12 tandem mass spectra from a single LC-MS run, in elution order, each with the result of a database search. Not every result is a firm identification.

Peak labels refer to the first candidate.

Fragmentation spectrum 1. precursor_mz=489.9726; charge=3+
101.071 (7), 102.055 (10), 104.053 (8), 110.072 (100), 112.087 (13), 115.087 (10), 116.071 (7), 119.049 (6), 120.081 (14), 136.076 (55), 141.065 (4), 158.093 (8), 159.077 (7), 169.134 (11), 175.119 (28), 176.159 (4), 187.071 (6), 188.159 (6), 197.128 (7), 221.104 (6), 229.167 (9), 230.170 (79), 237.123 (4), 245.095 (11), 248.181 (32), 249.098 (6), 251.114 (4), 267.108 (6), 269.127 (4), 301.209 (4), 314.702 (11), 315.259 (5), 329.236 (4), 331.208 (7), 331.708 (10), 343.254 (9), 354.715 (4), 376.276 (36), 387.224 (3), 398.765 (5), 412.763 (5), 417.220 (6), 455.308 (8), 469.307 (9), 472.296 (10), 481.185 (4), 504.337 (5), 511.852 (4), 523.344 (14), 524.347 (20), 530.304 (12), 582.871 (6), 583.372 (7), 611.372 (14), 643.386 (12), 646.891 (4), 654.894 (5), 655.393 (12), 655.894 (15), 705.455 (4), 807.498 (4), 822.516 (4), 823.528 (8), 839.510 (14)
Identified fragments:
- y1+ +R, 175.119
- y3+ +NQ, 417.220
- y4+ +L, 530.304
- y5+ +I, 643.386
- y7+ +PV, 839.510
- b1+ +[TMT6plex]-L, 343.254
- b2+ +E, 472.296
- b3++ +R, 314.702
- b5++ +PV, 412.763
- b6++ +I, 469.307
- b8++ +LN, 582.871
- y1-NH3+, 158.093
- b3-NH3+, 611.372
- b4-NH3++, 354.715
- b5-NH3+, 807.498
- a1+, 315.259
- immonium Q, 101.071
- immonium E, 102.055
- immonium R-NH3, 112.087
- tag ion, 230.170
- b8++ isotope, 583.372
Peptide: [TMT6plex]-LERPVILNQR picked at isotope +1
Conf.: 99%
Other candidates: none in contention
Elemental formula: C62[13C]4H116N19[15N]O17
Bonds covered: 8 of 9
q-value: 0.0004
Protein match: Hepatocyte growth factor-like protein (MST1, Q24K22)
Order not shown by the fragments: P4-V5

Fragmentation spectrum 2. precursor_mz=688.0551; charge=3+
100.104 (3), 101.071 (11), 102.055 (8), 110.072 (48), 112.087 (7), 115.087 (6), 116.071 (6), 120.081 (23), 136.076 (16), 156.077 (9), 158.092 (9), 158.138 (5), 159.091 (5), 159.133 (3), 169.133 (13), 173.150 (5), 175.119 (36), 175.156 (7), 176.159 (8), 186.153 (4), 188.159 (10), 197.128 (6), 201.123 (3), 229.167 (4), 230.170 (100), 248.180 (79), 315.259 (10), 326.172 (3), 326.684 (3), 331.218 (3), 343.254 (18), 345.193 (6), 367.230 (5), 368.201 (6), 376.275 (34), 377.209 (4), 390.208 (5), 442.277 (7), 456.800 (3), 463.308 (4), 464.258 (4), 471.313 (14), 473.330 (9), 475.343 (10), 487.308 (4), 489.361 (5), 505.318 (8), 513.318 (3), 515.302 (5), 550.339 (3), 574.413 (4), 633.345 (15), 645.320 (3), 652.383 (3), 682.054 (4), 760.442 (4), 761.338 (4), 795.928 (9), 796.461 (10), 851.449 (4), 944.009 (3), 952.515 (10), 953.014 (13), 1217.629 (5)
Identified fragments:
- y1+ +R, 175.119
- y3+ +QS, 390.208
- y9++, 633.345
- y12++ +PLD, 795.928
- b1+ +[TMT6plex]-L, 343.254
- b2+ +Q, 471.313
- b5+ +PLD, 796.461
- b13++, 944.009
- y1-NH3+, 158.092
- y13-NH3++, 851.449
- a1+, 315.259
- precursor-NH3+++, 682.054
- internal-PLD, 326.172
- immonium Q, 101.071
- immonium E, 102.055
- immonium R-NH3, 112.087
- immonium F, 120.081
- tag ion, 230.170
Peptide: [TMT6plex]-LQPLDFK[TMT6plex]GNAEQSR picked at isotope +1
Conf.: 40%
Other candidates: none in contention

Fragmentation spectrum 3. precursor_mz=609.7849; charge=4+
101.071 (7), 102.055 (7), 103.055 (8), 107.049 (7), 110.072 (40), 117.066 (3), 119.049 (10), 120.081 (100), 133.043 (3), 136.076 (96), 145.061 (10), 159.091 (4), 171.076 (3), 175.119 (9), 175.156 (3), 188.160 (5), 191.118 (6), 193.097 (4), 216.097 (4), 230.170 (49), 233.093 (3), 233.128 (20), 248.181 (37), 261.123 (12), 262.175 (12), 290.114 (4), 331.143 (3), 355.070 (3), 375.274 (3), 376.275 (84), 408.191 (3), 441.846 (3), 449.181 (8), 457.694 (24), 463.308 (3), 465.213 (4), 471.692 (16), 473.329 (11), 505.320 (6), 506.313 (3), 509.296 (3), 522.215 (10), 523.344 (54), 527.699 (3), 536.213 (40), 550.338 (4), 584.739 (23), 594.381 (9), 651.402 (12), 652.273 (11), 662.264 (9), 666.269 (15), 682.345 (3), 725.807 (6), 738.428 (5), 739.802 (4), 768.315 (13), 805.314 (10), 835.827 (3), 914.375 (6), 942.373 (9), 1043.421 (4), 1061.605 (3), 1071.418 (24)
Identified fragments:
- y1+ +K[TMT6plex], 376.275
- y2+ +F, 523.344
- y2++, 262.175
- y3+ +A, 594.381
- y4+ +G, 651.402
- y5+ +S, 738.428
- b5+, 805.314
- b6+ +H, 942.373
- b6++, 471.692
- b7+ +E, 1071.418
- b7++, 536.213
- b8++ +P, 584.739
- b9++ +Y, 666.269
- b10++ +F, 739.802
- b11++ +G, 768.315
- y2-NH3+, 506.313
- b7-NH3++, 527.699
- a6+, 914.375
- a7+, 1043.421
- internal-SG-CO, 117.066
- internal-SG, 145.061
- internal-SGA, 216.097
- internal-PY-CO, 233.128
- internal-PY, 261.123
- internal-PYF, 408.191
- internal-PYFG, 465.213
- immonium E, 102.055
- immonium H, 110.072
- immonium F, 120.081
- immonium C(cam), 133.043
- immonium Y, 136.076
- tag ion, 230.170
Peptide: [TMT6plex]-C[Carbamidomethyl]AC[Carbamidomethyl]SN[Ammonia-loss]HEPYFGYSGAFK[TMT6plex]
Conf.: 70%
Other candidates: none in contention

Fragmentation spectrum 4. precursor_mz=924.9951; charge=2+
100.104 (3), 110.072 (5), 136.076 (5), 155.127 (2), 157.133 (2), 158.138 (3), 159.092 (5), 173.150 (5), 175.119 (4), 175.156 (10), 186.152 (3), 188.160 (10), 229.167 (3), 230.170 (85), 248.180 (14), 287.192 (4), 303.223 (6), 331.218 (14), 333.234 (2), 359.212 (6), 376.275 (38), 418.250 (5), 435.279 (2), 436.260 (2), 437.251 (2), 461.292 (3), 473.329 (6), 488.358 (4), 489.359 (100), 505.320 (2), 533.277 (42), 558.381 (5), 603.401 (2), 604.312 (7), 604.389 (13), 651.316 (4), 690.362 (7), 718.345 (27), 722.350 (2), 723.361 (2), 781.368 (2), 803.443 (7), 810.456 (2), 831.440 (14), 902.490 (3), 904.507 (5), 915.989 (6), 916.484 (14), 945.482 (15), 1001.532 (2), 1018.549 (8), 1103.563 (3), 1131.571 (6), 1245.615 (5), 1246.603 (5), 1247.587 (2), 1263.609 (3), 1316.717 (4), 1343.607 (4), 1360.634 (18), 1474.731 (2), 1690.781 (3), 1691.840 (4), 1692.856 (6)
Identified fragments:
- y1+ +K[TMT6plex], 376.275
- y2+ +L, 489.359
- y3+ +N[Deamidated], 604.389
- y5+ +WN, 904.507
- y6+ +N, 1018.549
- y9+ +ANI, 1316.717
- b1+ +[TMT6plex]-T, 331.218
- b2+ +S, 418.250
- b3+ +D, 533.277
- b4+ +A, 604.312
- b6+ +NI, 831.440
- b7+ +N, 945.482
- b8+ +W, 1131.571
- b9+ +N, 1245.615
- b10+ +N[Deamidated], 1360.634
- y6-NH3+, 1001.532
- b10-NH3+, 1343.607
- a1+, 303.223
- a6+, 803.443
- a8+, 1103.563
- precursor-H2O++, 915.989
- precursor-NH3++, 916.484
- immonium W, 159.092
- tag ion, 230.170
Peptide: [TMT6plex]-TSDANINWNN[Deamidated]LK[TMT6plex]
Conf.: 98%
Other candidates: none in contention
Elemental formula: C75[13C]8H131N19[15N]2O26
Precursor mass error: -1.4 ppm
Bonds covered: 10 of 11
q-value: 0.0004
Protein match: Serotransferrin (TF, Q29443)
Order not shown by the fragments: N5-I6

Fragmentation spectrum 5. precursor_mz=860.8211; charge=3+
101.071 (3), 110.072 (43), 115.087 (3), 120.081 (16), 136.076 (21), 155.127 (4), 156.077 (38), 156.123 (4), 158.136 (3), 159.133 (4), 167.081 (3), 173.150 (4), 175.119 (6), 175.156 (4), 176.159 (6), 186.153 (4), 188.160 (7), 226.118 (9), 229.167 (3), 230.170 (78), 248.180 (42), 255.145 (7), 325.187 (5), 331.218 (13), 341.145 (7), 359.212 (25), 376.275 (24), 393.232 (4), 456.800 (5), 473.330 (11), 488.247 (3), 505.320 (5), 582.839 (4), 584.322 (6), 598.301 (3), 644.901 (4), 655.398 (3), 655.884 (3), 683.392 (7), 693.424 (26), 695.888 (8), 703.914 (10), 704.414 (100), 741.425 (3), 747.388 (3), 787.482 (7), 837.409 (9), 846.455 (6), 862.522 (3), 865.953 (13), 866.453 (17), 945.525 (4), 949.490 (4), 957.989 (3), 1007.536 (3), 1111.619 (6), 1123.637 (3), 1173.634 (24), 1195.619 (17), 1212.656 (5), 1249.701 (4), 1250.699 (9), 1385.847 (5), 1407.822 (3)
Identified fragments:
- y1+ +K[TMT6plex], 376.275
- y7++, 655.884
- y8+ +P, 1407.822
- y8++, 704.414
- y15++, 1111.619
- b1+ +[TMT6plex]-E, 359.212
- b3+ +PQ, 584.322
- b4+ +V, 683.392
- b5+ +Y, 846.455
- b6+ +V, 945.525
- b8+ +LD, 1173.634
- a1+, 331.218
- a4+, 655.398
- internal-PQV, 325.187
- internal-PQVY, 488.247
- immonium Q, 101.071
- immonium Y, 136.076
- tag ion, 230.170
Peptide: [TMT6plex]-EPQVYVLDPPK[TMT6plex]EELSK[TMT6plex] plus a sodium ion in place of a proton (+21.982 Da), site not determined
Conf.: 90%
Other candidates: none in contention

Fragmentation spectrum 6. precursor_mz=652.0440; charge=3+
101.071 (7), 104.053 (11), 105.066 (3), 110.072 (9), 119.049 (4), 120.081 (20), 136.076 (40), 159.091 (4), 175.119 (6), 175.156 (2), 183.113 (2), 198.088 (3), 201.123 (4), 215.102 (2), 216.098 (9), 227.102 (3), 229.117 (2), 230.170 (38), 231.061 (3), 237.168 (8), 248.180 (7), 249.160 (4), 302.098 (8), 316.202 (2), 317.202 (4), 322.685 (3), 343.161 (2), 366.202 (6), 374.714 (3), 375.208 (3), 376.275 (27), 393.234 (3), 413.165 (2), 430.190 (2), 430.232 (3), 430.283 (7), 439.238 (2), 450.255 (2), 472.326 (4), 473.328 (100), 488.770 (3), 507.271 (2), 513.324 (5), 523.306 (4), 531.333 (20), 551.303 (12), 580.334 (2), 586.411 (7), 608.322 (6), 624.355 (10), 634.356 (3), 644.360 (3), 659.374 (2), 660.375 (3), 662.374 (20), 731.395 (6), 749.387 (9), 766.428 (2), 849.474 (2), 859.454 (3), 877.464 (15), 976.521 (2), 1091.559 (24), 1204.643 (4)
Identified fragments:
- y1+ +K[TMT6plex], 376.275
- y2+ +P, 473.328
- y2++, 237.168
- y3+ +I, 586.411
- b1+ +[TMT6plex]-S, 317.202
- b2+ +L, 430.283
- b3+ +T, 531.333
- b4+ +M, 662.374
- b6+ +SQ, 877.464
- b8+ +VD, 1091.559
- b9+ +L, 1204.643
- b3-H2O+, 513.324
- b4-H2O+, 644.360
- b5-H2O+, 731.395
- b6-H2O+, 859.454
- a6+, 849.474
- internal-SQ-H2O, 198.088
- internal-DL-CO, 201.123
- internal-VD, 215.102
- internal-SQ, 216.098
- internal-DL, 229.117
- internal-QVD, 343.161
- internal-SQVD, 430.190
- immonium Q, 101.071
- immonium M, 104.053
- immonium Y, 136.076
- tag ion, 230.170
Peptide: [TMT6plex]-SLTMSQVDLYIPK[TMT6plex] picked at isotope +1
Conf.: 99%
Other candidates: none in contention
Elemental formula: C83[13C]8H151N17[15N]2O25S
Bonds covered: 10 of 12
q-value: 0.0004
Protein match: Corticosteroid-binding globulin (SERPINA6, E1BF81)
Order not shown by the fragments: S5-Q6, V7-D8

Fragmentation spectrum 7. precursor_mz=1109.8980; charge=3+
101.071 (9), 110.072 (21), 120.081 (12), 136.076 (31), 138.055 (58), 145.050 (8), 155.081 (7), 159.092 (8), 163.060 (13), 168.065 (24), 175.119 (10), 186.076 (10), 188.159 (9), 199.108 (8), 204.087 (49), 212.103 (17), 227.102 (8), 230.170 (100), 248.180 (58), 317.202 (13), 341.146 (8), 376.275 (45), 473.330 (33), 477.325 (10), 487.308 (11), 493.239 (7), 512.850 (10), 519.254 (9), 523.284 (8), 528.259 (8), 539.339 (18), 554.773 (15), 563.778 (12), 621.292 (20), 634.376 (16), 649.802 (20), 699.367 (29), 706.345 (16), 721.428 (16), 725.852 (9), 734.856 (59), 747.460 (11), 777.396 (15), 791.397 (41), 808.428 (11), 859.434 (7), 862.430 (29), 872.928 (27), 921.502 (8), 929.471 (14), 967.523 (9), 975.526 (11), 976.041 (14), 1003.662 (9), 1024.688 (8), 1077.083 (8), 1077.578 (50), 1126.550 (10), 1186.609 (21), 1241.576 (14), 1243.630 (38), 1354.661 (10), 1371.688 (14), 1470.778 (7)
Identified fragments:
- y1+ +K[TMT6plex], 376.275
- y2+ +Y, 539.339
- y3+ +C[Carbamidomethyl], 699.367
- y4+ +Y, 862.430
- y7+ +PNL, 1186.609
- y8+ +G, 1243.630
- y9+ +Q, 1371.688
- b1+ +[TMT6plex]-S, 317.202
- b3+ +LG, 487.308
- b8++, 528.259
- b9+ +A, 1126.550
- b9++, 563.778
- b10+ +N[Deamidated], 1241.576
- b10++, 621.292
- b11++ +G, 649.802
- b12++ +L, 706.345
- b13++ +G, 734.856
- b14++ +L, 791.397
- b15++ +Y, 872.928
- b16++ +L, 929.471
- y9-NH3+, 1354.661
- b8-H2O++, 519.254
- b9-H2O++, 554.773
- b13-H2O++, 725.852
- internal-GP, 155.081
- internal-PN, 212.103
- immonium Q, 101.071
- immonium H, 110.072
- immonium Y, 136.076
- tag ion, 230.170
Peptide: [TMT6plex]-SLGPHSC[Carbamidomethyl]SAN[Deamidated]GLGLYLVQGPNLYC[Carbamidomethyl]YK[TMT6plex]
Conf.: 99%
Other candidates: none in contention
Elemental formula: C143[13C]8H233N35[15N]2O43S2
Precursor mass error: -3.4 ppm
Bonds covered: 18 of 25
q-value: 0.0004
Protein match: Hemopexin (HPX, Q3SZV7)
Order not shown by the fragments: L2-G3, P4-S8, P20-L22

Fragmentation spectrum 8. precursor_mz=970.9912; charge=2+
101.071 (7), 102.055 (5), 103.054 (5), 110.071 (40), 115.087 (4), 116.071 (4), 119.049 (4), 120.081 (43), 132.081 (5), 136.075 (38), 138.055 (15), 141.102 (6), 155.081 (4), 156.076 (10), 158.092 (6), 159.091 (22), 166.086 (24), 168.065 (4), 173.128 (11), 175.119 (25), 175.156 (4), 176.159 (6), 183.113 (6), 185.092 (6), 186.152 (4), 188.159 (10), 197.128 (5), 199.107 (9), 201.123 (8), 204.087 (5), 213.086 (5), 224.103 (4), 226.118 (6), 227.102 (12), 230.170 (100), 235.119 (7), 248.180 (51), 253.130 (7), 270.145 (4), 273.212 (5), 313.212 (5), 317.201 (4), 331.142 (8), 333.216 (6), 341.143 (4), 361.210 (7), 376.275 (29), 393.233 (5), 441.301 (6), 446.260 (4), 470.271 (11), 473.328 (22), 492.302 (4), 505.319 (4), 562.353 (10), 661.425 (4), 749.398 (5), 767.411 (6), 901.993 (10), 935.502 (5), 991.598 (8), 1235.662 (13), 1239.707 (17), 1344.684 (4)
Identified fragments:
- y1+ +R, 175.119
- y8+, 991.598
- y10+ +ED, 1235.662
- y1-NH3+, 158.092
- a2+, 446.260
- immonium E, 102.055
- immonium Y, 136.075
- tag ion, 230.170
Peptide: [TMT6plex]-M[Oxidation]PC[Carbamidomethyl]AEDYLSLILNR picked at isotope +1
Conf.: 20%
Other candidates: [TMT6plex]-MP[Oxidation]C[Carbamidomethyl]AEDYLSLILNR picked at isotope +1 - 5%
The doubt is over which residue is modified.

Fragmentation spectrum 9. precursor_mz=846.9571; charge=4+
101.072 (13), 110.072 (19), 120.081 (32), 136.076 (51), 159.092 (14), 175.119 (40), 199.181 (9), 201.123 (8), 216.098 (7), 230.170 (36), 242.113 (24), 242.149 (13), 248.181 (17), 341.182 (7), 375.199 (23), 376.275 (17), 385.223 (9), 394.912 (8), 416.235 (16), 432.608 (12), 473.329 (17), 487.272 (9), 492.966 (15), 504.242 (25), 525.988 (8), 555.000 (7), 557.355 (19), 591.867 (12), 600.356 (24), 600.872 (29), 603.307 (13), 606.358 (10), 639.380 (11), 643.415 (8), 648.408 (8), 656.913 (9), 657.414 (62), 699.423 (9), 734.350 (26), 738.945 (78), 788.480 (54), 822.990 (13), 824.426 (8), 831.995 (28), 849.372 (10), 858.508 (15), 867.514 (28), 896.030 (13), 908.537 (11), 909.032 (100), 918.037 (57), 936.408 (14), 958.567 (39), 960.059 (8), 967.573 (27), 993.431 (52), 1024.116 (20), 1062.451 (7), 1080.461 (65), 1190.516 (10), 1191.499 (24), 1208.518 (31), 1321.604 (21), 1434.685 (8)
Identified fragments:
- y1+ +R, 175.119
- y3+ +AE, 375.199
- y4+ +E, 504.242
- y5+ +V, 603.307
- b2+ +[TMT6plex]-AD, 416.235
- b3+ +A, 487.272
- b4+ +L, 600.356
- b5+ +V, 699.423
- b7++ +GK[TMT6plex], 557.355
- b8++ +S, 600.872
- b9++ +I, 657.414
- b10++ +Y, 738.945
- b11++ +V, 788.480
- b12++ +S, 831.995
- b13++ +A, 867.514
- b14++ +T, 918.037
- b15++ +V, 967.573
- b16++ +I, 1024.116
- b8-H2O++, 591.867
- b9-H2O++, 648.408
- b12-H2O++, 822.990
- b13-H2O++, 858.508
- b14-H2O++, 909.032
- b15-H2O++, 958.567
- internal-SI, 201.123
- internal-QS, 216.098
- internal-LQ, 242.149
- immonium Q, 101.072
- immonium Y, 136.076
- tag ion, 230.170
Peptide: [TMT6plex]-ADALVGK[TMT6plex]SIYVSATVILQSGSDM[Oxidation]VEAER picked at isotope +1
Conf.: 90%
Other candidates: [TMT6plex]-ADALVGK[TMT6plex]SIYVSATVILQ[Deamidated]SGSDM[Oxidation]VEAER - 5%
Either deamidation, or the instrument picked a heavier isotope.
Elemental formula: C141[13C]8H249N35[15N]2O49S
Bonds covered: 18 of 27
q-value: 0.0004
Protein match: Complement C3 (C3, Q2UVX4)
Order not shown by the fragments: A1-D2, G6-K7, L17-M23, A26-E27

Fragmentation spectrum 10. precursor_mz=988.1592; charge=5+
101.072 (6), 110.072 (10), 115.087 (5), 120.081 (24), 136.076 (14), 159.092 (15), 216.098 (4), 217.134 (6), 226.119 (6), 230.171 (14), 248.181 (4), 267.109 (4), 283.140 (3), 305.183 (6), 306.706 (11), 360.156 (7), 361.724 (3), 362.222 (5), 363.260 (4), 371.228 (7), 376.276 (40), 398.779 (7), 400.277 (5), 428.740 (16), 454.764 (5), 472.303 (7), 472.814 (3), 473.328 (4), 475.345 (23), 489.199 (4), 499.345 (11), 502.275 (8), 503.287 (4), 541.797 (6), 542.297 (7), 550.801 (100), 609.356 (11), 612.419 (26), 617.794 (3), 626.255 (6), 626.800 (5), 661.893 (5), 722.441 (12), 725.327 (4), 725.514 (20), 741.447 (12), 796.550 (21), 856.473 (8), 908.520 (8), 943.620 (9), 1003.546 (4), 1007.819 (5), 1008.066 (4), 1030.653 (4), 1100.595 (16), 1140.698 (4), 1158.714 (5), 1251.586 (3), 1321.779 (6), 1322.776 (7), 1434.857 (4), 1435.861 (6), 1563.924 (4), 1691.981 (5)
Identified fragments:
- b3+ +[TMT6plex]-IEH, 609.356
- b3++, 305.183
- b4+ +L, 722.441
- b4++, 361.724
- b5+ +W, 908.520
- b5++, 454.764
- b6++ +P, 503.287
- immonium Q, 101.072
- immonium H, 110.072
- immonium F, 120.081
- immonium Y, 136.076
- immonium W, 159.092
- tag ion, 230.171
Peptide: [TMT6plex]-IEHLWPQGPSTVDAAFLWDK[TMT6plex]K[TMT6plex]LYLIQGTQVYIFLTR picked at isotope +2
Conf.: 55%
Other candidates: none in contention

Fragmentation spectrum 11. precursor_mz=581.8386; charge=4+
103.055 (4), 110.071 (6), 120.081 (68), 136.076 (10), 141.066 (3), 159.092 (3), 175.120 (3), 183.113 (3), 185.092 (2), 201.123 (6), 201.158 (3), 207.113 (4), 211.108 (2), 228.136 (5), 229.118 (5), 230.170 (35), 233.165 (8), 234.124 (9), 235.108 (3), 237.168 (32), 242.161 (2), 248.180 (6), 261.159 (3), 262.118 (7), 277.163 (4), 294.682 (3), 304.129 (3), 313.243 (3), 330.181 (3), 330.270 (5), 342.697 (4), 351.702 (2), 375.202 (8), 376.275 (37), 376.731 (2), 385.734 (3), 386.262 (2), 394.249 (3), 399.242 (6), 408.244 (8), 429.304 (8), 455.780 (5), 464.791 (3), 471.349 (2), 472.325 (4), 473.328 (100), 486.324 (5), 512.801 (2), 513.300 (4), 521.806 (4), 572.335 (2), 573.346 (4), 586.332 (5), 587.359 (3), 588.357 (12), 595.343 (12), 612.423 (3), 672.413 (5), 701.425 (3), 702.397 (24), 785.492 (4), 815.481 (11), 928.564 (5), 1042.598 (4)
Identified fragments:
- y1+ +K[TMT6plex], 376.275
- y2+ +P, 473.328
- y2++, 237.168
- y3+ +D, 588.357
- y3++, 294.682
- b2+ +K[TMT6plex]A, 429.304
- b3+ +G, 486.324
- b5+ +TD, 702.397
- b5++, 351.702
- b6+ +L, 815.481
- b6++, 408.244
- b7+ +L, 928.564
- b7++, 464.791
- b8+ +N, 1042.598
- b8++, 521.806
- b9++ +F, 595.343
- b5-H2O++, 342.697
- b6-H2O++, 399.242
- b7-H2O++, 455.780
- b8-H2O++, 512.801
- b8-NH3++, 513.300
- b9-H2O++, 586.332
- a1+, 330.270
- internal-LS-H2O, 183.113
- internal-LS, 201.123
- internal-SF-CO, 207.113
- internal-LN, 228.136
- internal-DL, 229.118
- internal-FL-CO, 233.165
- internal-NF-CO, 234.124
- internal-SF, 235.108
- internal-FL, 261.159
- internal-NF, 262.118
- internal-LNF, 375.202
- immonium F, 120.081
- tag ion, 230.170
Peptide: K[TMT6plex]AGTDLLNFLSSFIDPK[TMT6plex]
Conf.: 75%
Other candidates: [TMT6plex]-KAGTDLLNFLSSFIDPK[TMT6plex] - 15%
The doubt is over which residue is modified.
Protein match: Apolipoprotein A-II (APOA2, P81644)

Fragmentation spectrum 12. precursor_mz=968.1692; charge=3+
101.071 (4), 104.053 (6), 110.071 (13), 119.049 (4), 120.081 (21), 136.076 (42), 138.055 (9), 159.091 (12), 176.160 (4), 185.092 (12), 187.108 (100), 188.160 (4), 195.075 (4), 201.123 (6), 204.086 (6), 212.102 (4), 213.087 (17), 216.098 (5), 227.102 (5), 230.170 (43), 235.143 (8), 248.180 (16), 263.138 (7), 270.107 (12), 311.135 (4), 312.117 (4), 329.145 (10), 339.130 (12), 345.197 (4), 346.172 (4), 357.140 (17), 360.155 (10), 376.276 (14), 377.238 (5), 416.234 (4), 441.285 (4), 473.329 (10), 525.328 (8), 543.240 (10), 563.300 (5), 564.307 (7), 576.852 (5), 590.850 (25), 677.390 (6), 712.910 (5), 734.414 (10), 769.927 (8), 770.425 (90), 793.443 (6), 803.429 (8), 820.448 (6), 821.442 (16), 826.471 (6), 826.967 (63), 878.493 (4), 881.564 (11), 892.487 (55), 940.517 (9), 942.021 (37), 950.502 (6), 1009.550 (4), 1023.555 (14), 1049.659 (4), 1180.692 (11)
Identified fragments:
- y2+ +PA, 187.108
- y6+, 543.240
- b1+ +[TMT6plex]-F, 377.238
- b3+ +FK[TMT6plex], 881.564
- b3++, 441.285
- b5+ +PA, 1049.659
- b5++, 525.328
- b6+ +M, 1180.692
- b6++, 590.850
- b8++ +PF, 712.910
- b9++ +D, 770.425
- b10++ +L, 826.967
- b11++ +M, 892.487
- b12++ +V, 942.021
- b13++ +Y, 1023.555
- internal-SP, 185.092
- internal-VT, 201.123
- internal-NP, 212.102
- internal-PD, 213.087
- internal-TN, 216.098
- internal-VY-CO, 235.143
- internal-VY, 263.138
- internal-PDG, 270.107
- internal-PDGS, 357.140
- internal-PFD, 360.155
- immonium M, 104.053
- immonium F, 120.081
- immonium Y, 136.076
- tag ion, 230.170
Peptide: [TMT6plex]-FFK[TMT6plex]PAMPFDLMVYVTNPDGSPA
Conf.: 99%
Other candidates: none in contention
Elemental formula: C131[13C]8H206N26[15N]2O35S2
Precursor mass error: +0.2 ppm
Bonds covered: 12 of 21
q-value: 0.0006
Protein match: Complement C3 (C3, Q2UVX4)
Cleavage: one end was not made by the enzyme
Order not shown by the fragments: F2-K3, P4-A5, P7-F8, V14-N16, P17-S20, P21-A22

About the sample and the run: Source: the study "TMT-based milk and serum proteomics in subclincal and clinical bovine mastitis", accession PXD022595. The analysed material came from Bos taurus. Naturally occurring bovine mastitis was studied by quantifying milk and serum proteome changes in healthy cows, cows with subclinical mastitis and cows with clinical mastitis. Samples from individual cows were TMT sixplex labelled together with a pooled internal standard and analysed by shotgun LC-MS/MS; these runs are the serum sets. BCA protein assay; 35 µg protein reduced (DTT), alkylated (IAA), acetone-precipitated, trypsin-digested; TMT sixplex labelling with pooled internal standard; DDA LC-MS/MS on Q Exactive. Recorded for this sample: material: serum. enzyme=trypsin. Measurements were performed with Q Exactive as the instrument.